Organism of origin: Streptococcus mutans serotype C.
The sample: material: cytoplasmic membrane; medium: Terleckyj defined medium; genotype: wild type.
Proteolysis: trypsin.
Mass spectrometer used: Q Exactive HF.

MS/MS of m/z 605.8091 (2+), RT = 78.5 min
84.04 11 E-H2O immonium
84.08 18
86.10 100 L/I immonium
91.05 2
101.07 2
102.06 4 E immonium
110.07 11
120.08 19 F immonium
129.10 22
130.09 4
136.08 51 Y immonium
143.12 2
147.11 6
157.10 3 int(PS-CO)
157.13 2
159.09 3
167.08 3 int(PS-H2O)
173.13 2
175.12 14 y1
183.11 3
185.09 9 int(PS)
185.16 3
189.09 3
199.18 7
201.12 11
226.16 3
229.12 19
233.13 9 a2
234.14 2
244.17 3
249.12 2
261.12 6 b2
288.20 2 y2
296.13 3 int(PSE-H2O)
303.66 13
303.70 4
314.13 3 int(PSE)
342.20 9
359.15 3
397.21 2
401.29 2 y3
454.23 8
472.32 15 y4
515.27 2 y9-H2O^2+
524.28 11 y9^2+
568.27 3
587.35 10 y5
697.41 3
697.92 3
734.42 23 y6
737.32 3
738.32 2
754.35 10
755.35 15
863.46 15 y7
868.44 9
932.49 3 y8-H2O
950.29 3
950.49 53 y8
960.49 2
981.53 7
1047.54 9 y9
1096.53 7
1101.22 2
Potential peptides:
- YPSEFN(deam)ALIR (0.99)
Molecular formula: C56H83N13O17; Theoretical neutral mass: 1209.6030 Da; Matched intensity: 61%; Bond coverage: 9 of 9; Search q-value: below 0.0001; Observed mass: 1209.604 Da; Residues whose order the peaks leave open: none